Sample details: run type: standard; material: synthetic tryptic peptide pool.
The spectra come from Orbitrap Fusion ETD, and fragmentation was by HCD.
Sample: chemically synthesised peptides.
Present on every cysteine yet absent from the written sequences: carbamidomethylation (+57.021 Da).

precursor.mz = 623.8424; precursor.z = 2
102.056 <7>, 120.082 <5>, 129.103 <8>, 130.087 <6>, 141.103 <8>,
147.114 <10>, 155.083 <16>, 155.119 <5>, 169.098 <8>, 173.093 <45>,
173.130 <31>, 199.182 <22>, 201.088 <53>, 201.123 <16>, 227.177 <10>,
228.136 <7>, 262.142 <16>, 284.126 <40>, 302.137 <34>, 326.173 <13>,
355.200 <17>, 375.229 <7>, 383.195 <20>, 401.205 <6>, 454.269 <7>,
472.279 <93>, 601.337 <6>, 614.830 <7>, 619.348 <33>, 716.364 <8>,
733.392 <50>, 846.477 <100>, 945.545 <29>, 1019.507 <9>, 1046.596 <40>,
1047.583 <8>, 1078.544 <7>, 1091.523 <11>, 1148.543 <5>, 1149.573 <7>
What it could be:
1) AETVLNFPLDK: 99%
Modifications: none
Calculated mass: 1245.6605 Da
Bond coverage: 9 of 10
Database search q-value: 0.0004
Observed mass: 1245.670 Da
Residues the ladder does not order: A1-E2
Peak identities: E immonium 102.06, F immonium 120.08, y1-H2O 129.10, y1-NH3 130.09, y1 147.11, a2 173.09, internal TV-CO 173.13, b2 201.09, internal TV 201.12, internal LN 228.14, y2 262.14, b3-H2O 284.13, b3 302.14, internal PLD 326.17, y3 375.23, b4-H2O 383.20, b4 401.21, y4-H2O 454.27, y4 472.28, y5-H2O 601.34, precursor-H2O++ 614.83, y5 619.35, y6-NH3 716.36, y6 733.39, y7 846.48, y8 945.55, y9 1046.60, y9 iso1 1047.58